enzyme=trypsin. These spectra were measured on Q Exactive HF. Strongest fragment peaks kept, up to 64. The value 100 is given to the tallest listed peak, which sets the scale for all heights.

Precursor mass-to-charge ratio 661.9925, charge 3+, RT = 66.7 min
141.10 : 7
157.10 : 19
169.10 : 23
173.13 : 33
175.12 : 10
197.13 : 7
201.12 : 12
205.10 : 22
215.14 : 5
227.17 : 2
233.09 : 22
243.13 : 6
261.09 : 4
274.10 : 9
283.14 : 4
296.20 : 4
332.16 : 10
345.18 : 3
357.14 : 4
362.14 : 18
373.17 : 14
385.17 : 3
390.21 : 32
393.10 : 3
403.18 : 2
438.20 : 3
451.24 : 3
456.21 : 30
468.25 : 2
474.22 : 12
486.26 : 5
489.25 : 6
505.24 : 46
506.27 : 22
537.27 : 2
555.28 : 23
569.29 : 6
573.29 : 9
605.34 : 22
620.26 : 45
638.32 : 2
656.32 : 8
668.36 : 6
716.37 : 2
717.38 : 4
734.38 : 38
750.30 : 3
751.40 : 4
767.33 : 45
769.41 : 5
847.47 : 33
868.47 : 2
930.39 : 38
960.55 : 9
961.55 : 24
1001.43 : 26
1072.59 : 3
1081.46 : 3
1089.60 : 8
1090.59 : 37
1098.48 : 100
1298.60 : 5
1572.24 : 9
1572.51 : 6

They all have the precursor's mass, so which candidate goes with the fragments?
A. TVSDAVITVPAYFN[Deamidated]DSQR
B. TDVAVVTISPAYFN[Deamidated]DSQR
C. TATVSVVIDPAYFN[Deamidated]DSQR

A, i.e. TVSDAVITVPAYFN[Deamidated]DSQR. Matches among the b and y ions: 13 for A, 10 for B and 8 for C.

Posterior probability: 0.99
Peak identities: {"169.10": "internal PA", "173.13": "a2+", "175.12": "y1+", "197.13": "internal VP", "201.12": "b2+", "215.14": "internal IT", "274.10": "internal SDA", "332.16": "internal PAY", "373.17": "internal VSDA", "385.17": "b4-H2O+", "390.21": "y3+", "403.18": "b4+", "456.21": "b5-H2O+", "474.22": "b5+", "505.24": "y4+", "555.28": "b6-H2O+", "573.29": "b6+", "620.26": "y5+", "656.32": "prec-NH3+++", "668.36": "b7-H2O+", "750.30": "y6-NH3+", "767.33": "y6+", "769.41": "b8-H2O+", "868.47": "b9-H2O+", "930.39": "y7+", "1001.43": "y8+", "1081.46": "y9-NH3+", "1098.48": "y9+", "1298.60": "y11+"}